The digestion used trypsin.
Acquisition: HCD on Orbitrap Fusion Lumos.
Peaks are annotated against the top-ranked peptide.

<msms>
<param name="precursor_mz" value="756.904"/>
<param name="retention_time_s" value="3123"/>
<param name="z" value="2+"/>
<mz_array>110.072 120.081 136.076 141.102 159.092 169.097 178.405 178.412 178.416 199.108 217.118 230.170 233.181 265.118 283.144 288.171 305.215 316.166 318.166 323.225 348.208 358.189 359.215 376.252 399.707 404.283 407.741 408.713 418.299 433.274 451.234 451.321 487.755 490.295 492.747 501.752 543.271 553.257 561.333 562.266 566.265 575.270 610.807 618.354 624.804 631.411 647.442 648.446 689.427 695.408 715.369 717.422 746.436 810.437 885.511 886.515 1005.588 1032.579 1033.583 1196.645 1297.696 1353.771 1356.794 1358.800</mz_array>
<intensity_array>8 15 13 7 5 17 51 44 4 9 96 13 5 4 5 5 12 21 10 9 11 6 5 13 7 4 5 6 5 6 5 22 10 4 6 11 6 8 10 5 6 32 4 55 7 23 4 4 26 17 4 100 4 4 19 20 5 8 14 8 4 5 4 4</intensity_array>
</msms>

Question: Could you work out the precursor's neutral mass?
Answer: A neutral mass of 1511.793 Da follows from (m/z − 1.00728) × 2.

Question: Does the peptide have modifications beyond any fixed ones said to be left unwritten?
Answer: Yes. On the peptide: a TMTpro tag on the N-terminus.

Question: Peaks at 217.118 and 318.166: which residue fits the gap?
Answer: A gap of 101.048 fits threonine (T), residue mass 101.048.

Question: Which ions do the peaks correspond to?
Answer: 217.118 is y2 +PT; 318.166 is y3 +T; 376.252 is b1 +(tmtpro)-A; 433.274 is b2 +G; 490.295 is b3 +G; 561.333 is b4 +A; 618.354 is b5 +G; 717.422 is b6 +V; 885.511 is b8 +PA; 1032.579 is b9 +F; 199.108 is y2-H2O; 689.427 is a6; 141.102 is int. PA-CO; 169.097 is int. PA; 265.118 is int. YT; 316.166 is int. PAF; 120.081 is immonium F; 136.076 is immonium Y; 305.215 is tag ion; 886.515 is b8 isotope

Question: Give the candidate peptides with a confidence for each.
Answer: (tmtpro)-AGGAGVPAFYTPT (secure, 99%)

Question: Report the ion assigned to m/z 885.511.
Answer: mz=885.511; ion=b8; description=the first 8 residues (AGGAGVPA), charge 1+

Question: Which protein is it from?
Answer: Succinyl-CoA:3-ketoacid coenzyme A transferase 1, mitochondrial (OXCT1, P55809), residues 147 to 159; the same sequence is also encoded elsewhere (other genes: 1).

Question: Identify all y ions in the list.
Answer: y2 and y3.

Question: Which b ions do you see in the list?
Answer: b1, b2, b3, b4, b5, b6, b8 and b9.